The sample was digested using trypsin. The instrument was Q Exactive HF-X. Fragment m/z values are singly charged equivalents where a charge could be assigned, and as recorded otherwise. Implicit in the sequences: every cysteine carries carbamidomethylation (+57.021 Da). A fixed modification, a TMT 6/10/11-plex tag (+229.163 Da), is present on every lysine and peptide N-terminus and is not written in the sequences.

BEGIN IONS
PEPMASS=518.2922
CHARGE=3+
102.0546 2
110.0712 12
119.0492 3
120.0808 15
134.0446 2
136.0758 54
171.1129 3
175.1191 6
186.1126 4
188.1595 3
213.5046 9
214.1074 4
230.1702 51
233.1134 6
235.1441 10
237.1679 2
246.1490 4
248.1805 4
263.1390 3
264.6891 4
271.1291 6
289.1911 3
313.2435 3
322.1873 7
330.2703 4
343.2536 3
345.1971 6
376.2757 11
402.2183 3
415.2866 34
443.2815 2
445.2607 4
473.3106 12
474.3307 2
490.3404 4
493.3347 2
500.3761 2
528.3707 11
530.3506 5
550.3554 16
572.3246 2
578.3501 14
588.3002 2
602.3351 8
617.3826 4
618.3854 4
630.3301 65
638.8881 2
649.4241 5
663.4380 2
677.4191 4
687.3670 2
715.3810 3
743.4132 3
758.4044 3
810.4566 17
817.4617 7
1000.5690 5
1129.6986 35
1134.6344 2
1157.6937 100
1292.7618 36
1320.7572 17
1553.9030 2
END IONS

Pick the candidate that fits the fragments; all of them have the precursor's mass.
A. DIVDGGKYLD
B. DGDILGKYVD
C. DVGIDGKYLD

Answer: B

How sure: confident, 99%
Labelled peaks:
y1: 134.04
Imm-Y: 136.08
int. LG: 171.11
tag ion: 230.17
y2: 233.11
int. YV-CO: 235.14
int. YV: 263.14
b1: 345.20
b2: 402.22
int. GK: 415.29
int. LGK: 528.37
int. GKY: 578.35
a4: 602.34
b4: 630.33
int. GKYV: 677.42
b5: 743.41
y5: 810.46
a7: 1129.70
y8-NH3: 1134.63
b7: 1157.69
a8: 1292.76
b8: 1320.76